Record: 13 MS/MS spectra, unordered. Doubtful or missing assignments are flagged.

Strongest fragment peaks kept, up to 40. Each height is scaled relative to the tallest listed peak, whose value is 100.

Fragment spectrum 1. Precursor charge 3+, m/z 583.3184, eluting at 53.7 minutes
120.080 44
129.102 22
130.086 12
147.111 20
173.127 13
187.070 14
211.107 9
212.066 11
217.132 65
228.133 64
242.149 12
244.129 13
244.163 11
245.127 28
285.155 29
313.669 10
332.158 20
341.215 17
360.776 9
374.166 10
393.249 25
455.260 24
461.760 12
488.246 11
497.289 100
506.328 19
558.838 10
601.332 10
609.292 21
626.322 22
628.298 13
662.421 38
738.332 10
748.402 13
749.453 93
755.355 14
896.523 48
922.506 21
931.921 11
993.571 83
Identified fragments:
  147.111 y1 +K
  393.249 y3 +FV
  506.328 y4 +I
  662.421 y6 +GV
  749.453 y7 +S
  896.523 y8 +F
  993.571 y9 +P
  497.289 y9 2+
  228.133 b2 +VQ
  341.215 b3 +I
  455.260 b4 +N
  626.322 b6 +NG
  755.355 b7 +E
  129.102 y1-H2O
  130.086 y1-NH3
  211.107 b2-NH3
  609.292 b6-NH3
  738.332 b7-NH3
  187.070 int GE
  217.132 int PF-CO
  242.149 int QI
  244.129 int SGV
  245.127 int PF
  332.158 int PFS
  374.166 int EPF
  488.246 int PFSGV
  601.332 int PFSGVI
  120.080 imm. F
First choice: VQINNGEPFSGVIFVK, 0.99
Modifications: none
Measured neutral mass: 1746.933 Da
Residues the ladder does not order: V1-Q2, N5-G6, G11-V12, F14-V15

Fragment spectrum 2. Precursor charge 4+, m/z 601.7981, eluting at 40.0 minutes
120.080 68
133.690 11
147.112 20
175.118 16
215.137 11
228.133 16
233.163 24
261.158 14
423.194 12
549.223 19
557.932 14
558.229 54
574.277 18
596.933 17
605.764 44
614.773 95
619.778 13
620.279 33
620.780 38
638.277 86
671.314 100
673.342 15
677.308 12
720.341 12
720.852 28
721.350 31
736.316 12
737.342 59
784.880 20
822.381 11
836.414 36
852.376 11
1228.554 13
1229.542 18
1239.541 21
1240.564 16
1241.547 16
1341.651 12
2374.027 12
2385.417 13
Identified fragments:
  147.112 y1 +K
  423.194 y3 +M[+15.9949]E
  638.277 y5 +SQ
  737.342 y6 +V
  836.414 y7 +V
  558.229 b9 2+
  1228.554 b10 +L
  614.773 b10 2+
  671.314 b11 2+ +L
  720.852 b12 2+ +V
  784.880 b13 2+ +Q
  574.277 y5-CH4SO
  620.279 y5-H2O
  549.223 b9-H2O 2+
  605.764 b10-H2O 2+
  228.133 int VQ
  721.350 b12 2+ M+1
First choice: MM[+15.9949]HTRPEESLLVQVVSQM[+15.9949]EK, 0.50 or M[+15.9949]MHTRPEESLLVQVVSQM[+15.9949]EK, 0.40
Same sequence; the site is what is uncertain.
Measured neutral mass: 2403.163 Da

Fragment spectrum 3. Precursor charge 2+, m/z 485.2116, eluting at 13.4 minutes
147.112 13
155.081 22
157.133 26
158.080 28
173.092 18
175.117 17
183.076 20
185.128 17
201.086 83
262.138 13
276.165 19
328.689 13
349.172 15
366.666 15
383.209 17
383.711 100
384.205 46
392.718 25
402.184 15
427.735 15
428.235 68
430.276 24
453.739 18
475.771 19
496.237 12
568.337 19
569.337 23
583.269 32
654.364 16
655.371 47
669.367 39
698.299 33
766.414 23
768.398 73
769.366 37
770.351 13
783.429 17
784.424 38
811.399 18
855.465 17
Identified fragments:
  147.112 y1 +K
  262.138 y2 +D
  349.172 y3 +S
  496.237 y4 +F
  583.269 y5 +S
  698.299 y6 +D
  201.086 b2 +EA
  183.076 b2-H2O
  173.092 a2
First choice: EAADSFSDK, 0.99
Modifications: none
Measured neutral mass: 968.409 Da
Residues the ladder does not order: E1-A2

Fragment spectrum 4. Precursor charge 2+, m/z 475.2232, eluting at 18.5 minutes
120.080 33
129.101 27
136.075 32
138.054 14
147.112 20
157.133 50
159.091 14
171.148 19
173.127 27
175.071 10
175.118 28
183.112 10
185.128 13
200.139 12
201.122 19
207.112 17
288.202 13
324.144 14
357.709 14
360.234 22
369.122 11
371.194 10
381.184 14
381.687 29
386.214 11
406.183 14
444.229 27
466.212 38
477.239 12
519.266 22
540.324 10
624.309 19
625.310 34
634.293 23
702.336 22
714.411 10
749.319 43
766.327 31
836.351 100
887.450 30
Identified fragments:
  175.118 y1 +R
  406.183 y3 +AC[+57.0215]
  519.266 y4 +L
  634.293 y5 +D
  749.319 y6 +D
  836.351 y7 +S
  201.122 b2 +IS
  183.112 b2-H2O
  173.127 a2
  466.212 prec-H2O 2+
First choice: ISDDLAC[+57.0215]R, 0.99
Modifications: carbamidomethylation on C7
Measured neutral mass: 948.432 Da
Residues the ladder does not order: A6-C7

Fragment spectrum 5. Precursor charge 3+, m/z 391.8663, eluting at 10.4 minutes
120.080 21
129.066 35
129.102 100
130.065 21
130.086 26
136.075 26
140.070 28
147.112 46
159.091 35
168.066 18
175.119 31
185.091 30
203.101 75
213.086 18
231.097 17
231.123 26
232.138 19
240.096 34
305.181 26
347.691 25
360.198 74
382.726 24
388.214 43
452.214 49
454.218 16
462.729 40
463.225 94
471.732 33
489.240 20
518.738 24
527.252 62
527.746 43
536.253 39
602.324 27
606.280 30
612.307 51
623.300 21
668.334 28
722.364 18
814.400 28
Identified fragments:
  147.112 y1 +K
  305.181 y3 +SA
  452.214 y4 +M[+15.9949]
  623.300 b6
  722.364 b7 +V
  129.102 y1-H2O
  130.086 y1-NH3
  388.214 y4-CH4SO
  606.280 b6-NH3
  159.091 imm. W
First choice: KHWGGGVM[+15.9949]SAK, 0.90
Modifications: oxidation on M8
Measured neutral mass: 1172.577 Da
Residues the ladder does not order: K1-G6, S9-A10

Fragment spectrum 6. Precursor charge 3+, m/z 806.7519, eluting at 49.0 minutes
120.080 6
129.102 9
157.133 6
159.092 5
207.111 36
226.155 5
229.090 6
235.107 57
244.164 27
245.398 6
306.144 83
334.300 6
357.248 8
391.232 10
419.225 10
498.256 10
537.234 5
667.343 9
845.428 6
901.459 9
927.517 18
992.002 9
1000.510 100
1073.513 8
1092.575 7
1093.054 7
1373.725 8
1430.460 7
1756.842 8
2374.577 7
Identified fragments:
  244.164 y2 +PK
  357.248 y3 +L
  927.517 y9
  1373.725 y14
  901.459 y18 2+
  1000.510 y20 2+ +PT
  1092.575 y22 2+ +AI
  235.107 b2 +SF
  306.144 b3 +A
  419.225 b4 +I
  129.102 y1-H2O
  226.155 y2-H2O
  992.002 y20-NH3 2+
  207.111 a2
  391.232 a4
  498.256 int PTLAD
  120.080 imm. F
First choice: SFAIPTLADEGSSSKPASSLDLPK, 0.90
Modifications: none
Measured neutral mass: 2417.234 Da
Residues the ladder does not order: S1-F2, P5-T6, L7-E10, G11-K15, P16-D21, P23-K24

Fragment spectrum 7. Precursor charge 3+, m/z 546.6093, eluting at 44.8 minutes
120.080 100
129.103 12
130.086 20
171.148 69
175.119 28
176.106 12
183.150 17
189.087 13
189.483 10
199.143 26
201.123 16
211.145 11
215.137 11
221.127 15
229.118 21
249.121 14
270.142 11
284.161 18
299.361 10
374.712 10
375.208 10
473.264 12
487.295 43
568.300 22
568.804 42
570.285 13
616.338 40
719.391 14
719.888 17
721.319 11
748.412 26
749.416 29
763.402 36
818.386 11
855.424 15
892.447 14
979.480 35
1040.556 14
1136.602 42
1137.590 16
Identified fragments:
  175.119 y1 +R
  487.295 y4 +AQI
  616.338 y5 +E
  763.402 y6 +F
  892.447 y7 +E
  979.480 y8 +S
  570.285 b6-H2O
  120.080 imm. F
First choice: TTATNVASEFEAQIR, 0.90
Modifications: none
Measured neutral mass: 1636.806 Da
Residues the ladder does not order: T1-A7, A12-I14

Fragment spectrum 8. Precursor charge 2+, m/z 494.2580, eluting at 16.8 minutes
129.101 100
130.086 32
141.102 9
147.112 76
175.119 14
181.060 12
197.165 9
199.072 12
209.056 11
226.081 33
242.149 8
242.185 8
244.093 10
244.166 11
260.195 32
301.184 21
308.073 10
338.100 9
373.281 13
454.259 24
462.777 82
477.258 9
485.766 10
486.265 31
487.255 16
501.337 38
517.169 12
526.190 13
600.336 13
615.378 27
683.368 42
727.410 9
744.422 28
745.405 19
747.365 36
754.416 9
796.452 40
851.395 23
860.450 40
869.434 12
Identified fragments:
  147.112 y1 +K
  260.195 y2 +I
  373.281 y3 +L
  501.337 y5 +GA
  615.378 y6 +N
  744.422 y7 +E
  244.093 b2 +EN
  129.101 y1-H2O
  130.086 y1-NH3
  242.185 y2-H2O
  226.081 b2-H2O
  526.190 b5-H2O
  242.149 int GAL
First choice: ENENGALIK, 0.99
Modifications: none
Measured neutral mass: 986.501 Da
Residues the ladder does not order: E1-N2, G5-A6

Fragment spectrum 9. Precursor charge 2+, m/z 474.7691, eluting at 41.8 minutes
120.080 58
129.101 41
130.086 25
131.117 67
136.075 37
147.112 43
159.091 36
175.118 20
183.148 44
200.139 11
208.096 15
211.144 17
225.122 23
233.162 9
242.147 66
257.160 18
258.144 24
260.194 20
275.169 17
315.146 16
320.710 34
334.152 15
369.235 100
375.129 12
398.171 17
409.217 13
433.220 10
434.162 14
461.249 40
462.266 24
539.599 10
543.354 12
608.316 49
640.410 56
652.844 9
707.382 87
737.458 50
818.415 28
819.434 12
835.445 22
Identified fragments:
  147.112 y1 +K
  275.169 y2 +Q
  461.249 y3 +W
  608.316 y4 +F
  707.382 y5 +V
  835.445 y6 +Q
  242.147 b2 +LQ
  129.101 y1-H2O
  130.086 y1-NH3
  257.160 y2-H2O
  258.144 y2-NH3
  818.415 y6-NH3
  225.122 b2-NH3
  315.146 int WQ
  334.152 int FW
  433.220 int VFW
  120.080 imm. F
  159.091 imm. W
First choice: LQVFWQK, 0.99
Modifications: none
Measured neutral mass: 947.524 Da
Residues the ladder does not order: none

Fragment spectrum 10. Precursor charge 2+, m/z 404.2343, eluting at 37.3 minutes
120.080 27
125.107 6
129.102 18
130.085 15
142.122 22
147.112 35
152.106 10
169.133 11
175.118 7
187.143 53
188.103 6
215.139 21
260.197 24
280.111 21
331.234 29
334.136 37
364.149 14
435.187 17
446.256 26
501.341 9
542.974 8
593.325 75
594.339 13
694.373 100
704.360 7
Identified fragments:
  147.112 y1 +K
  260.197 y2 +L
  331.234 y3 +A
  446.256 y4 +D
  593.325 y5 +F
  694.373 y6 +T
  215.139 b2 +LT
  129.102 y1-H2O
  130.085 y1-NH3
  187.143 a2
  364.149 int TFD
  435.187 int TFDA
  120.080 imm. F
First choice: LTFDALK, 0.99
Modifications: none
Measured neutral mass: 806.454 Da
Residues the ladder does not order: none

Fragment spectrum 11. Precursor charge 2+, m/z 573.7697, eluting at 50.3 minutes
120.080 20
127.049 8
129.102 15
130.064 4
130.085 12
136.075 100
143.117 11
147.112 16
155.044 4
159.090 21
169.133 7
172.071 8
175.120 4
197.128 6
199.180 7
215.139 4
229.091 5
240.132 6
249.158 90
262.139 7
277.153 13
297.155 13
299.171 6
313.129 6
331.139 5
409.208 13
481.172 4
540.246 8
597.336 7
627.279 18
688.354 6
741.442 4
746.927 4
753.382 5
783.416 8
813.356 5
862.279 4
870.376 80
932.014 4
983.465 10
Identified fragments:
  147.112 y1 +K
  262.139 y2 +D
  409.208 y3 +F
  540.246 y4 +M
  627.279 y5 +S
  813.356 y6 +W
  870.376 y7 +G
  983.465 y8 +I
  277.153 b2 +YI
  129.102 y1-H2O
  130.085 y1-NH3
  249.158 a2
  313.129 int GWS-H2O
  331.139 int GWS
  481.172 int SMFD
  120.080 imm. F
  136.075 imm. Y
  159.090 imm. W
First choice: YIGWSMFDK, 0.99
Modifications: none
Measured neutral mass: 1145.525 Da
Residues the ladder does not order: none

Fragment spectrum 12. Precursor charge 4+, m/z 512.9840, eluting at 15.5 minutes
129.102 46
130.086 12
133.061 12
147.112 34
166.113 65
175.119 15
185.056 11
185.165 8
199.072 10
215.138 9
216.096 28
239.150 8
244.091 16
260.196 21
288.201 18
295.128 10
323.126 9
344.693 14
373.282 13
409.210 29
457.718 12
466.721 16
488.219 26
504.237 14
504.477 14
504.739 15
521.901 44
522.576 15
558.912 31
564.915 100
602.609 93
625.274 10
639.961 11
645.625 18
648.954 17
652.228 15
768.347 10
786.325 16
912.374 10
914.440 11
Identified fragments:
  175.119 y1 +R
  166.113 y2 2+ +R
  344.693 y5 2+ +ELD
  409.210 y6 2+ +E
  466.721 y7 2+ +D
  488.219 y12 3+
  521.901 y13 3+ +T
  564.915 y14 3+ +E
  602.609 y15 3+ +I
  645.625 y16 3+ +E
  244.091 b2 +NE
  457.718 y7-H2O 2+
  216.096 a2
First choice: NEIETGRDSDDEELDRR, 0.99
Modifications: none
Measured neutral mass: 2047.907 Da
Residues the ladder does not order: G6-D10, E13-D15

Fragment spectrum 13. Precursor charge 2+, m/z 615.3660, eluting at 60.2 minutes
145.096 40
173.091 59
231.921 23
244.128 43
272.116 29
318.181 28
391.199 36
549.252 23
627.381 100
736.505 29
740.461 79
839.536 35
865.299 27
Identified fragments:
  627.381 y5
  740.461 y6 +L
  839.536 y7 +V
  173.091 b2 +TA
  244.128 b3 +A
  391.199 b4 +F
  145.096 a2
  318.181 int AFV
First choice: TAAFVLPILER, 0.99
Modifications: none
Measured neutral mass: 1228.717 Da
Residues the ladder does not order: T1-A2, P7-R11

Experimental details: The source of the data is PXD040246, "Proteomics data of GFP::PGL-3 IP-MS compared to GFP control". Taxon: Caenorhabditis elegans. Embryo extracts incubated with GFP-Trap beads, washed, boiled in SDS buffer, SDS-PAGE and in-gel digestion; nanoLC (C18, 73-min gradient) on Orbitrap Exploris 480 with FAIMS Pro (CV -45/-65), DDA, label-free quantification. Conditions of this sample: material: embryos; treatment: heat stress (26 °C); extract: GFP-Trap immunoprecipitation. Digest: trypsin. Precursors were fragmented using HCD; instrument: Orbitrap Exploris 480.